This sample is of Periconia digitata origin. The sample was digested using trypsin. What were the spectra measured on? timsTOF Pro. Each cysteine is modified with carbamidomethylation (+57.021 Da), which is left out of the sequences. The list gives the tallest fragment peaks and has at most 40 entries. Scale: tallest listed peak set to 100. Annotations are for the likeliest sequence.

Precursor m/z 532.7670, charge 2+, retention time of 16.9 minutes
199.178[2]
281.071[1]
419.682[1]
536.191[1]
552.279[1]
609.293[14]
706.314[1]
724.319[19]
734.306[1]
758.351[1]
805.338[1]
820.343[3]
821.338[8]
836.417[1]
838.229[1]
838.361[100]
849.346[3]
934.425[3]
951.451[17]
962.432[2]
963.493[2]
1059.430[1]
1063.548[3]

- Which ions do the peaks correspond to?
  552.28: y4, 609.29: y5 +G, 724.32: y6 +D, 838.36: y7 +N, 419.68: y7 2+, 951.45: y8 +I, 706.31: y6-H2O, 820.34: y7-H2O, 821.34: y7-NH3, 934.43: y8-NH3, 199.18: a2

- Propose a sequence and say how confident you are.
  IINDGFTER 0.99

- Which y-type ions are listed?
  y4, y5, y6, y7 and y8.